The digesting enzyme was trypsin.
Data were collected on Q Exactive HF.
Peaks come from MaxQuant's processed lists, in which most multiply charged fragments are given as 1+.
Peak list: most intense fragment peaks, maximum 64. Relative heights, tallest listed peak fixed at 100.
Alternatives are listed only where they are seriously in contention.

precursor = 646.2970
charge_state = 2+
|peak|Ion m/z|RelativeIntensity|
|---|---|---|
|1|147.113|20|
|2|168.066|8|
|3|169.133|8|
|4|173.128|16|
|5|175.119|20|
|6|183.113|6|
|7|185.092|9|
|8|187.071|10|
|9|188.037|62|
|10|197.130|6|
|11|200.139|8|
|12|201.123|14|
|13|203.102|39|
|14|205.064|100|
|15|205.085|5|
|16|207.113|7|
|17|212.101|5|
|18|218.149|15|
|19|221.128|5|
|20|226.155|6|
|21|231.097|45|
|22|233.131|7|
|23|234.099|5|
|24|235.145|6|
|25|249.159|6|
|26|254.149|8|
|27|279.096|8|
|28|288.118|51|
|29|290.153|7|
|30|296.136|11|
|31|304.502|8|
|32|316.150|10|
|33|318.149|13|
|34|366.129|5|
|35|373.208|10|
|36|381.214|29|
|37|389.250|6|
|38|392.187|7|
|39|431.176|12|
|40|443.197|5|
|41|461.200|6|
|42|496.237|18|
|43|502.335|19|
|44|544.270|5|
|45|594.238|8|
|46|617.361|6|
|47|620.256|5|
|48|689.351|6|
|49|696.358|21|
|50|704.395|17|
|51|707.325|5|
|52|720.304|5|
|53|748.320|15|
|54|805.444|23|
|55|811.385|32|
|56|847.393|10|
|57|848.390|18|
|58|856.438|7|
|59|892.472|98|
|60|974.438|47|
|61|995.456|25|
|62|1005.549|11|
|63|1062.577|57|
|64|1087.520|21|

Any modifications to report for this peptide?
Yes, the peptide carries oxidation on M2.

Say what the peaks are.
y1 147.113, y2-H2O 200.139, y2-NH3 201.123, b2 205.064, y2 218.149, b3-CH4SO 254.149, a3 290.153, int. DSL 316.150, b3 318.149, int. YDS 366.129, y3 381.214, int. DSLD 431.176, y4 496.237, y9^2+ 544.270, y6 696.358, y7 811.385, y8 974.438, y9 1087.520

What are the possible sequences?
GM[Oxidation]IYDSLDYAK, 99%

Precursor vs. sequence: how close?
m/z (calc) = 646.2974; error = -0.6 ppm.

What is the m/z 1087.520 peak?
The m/z 1087.520 peak is y9, meaning the last 9 residues (IYDSLDYAK), charge 1+.